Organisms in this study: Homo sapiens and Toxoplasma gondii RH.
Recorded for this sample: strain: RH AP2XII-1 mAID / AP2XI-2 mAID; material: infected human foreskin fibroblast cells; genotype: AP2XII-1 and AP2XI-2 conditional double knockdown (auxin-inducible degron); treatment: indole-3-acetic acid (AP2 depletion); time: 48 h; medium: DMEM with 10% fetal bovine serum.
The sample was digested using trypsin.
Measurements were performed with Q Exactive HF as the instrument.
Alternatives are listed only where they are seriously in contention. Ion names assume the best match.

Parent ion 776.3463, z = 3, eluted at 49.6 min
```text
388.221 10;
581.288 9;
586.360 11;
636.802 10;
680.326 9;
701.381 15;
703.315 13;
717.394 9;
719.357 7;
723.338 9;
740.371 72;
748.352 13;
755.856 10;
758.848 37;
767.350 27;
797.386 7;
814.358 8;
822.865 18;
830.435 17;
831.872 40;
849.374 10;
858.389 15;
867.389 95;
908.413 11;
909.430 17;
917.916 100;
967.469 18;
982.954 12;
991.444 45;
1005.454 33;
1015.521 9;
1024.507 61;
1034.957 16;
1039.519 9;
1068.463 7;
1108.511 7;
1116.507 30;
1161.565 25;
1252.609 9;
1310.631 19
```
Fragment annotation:
- 388.221: y4
- 586.360: y6 +VV
- 701.381: y7 +D
- 830.435: y8 +E
- 967.469: y9 +H
- 1024.507: y10 +G
- 1161.565: y11 +H
- 581.288: y11++
- 703.315: y13++ +DE
- 767.350: y14++ +Q
- 831.872: y15++ +E
- 867.389: y16++ +A
- 917.916: y17++ +T
- 991.444: y18++ +F
- 1034.957: y19++ +S
- 636.802: y12-H2O++
- 758.848: y14-NH3++
- 822.865: y15-H2O++
- 858.389: y16-H2O++
- 982.954: y18-NH3++
Candidate: GSGGSFTAEQDEHGHEDVVSGPK (99%)
Molecular formula: C96H143N29O39
Monoisotopic mass: 2326.0098 Da
Protein's organism: Toxoplasma gondii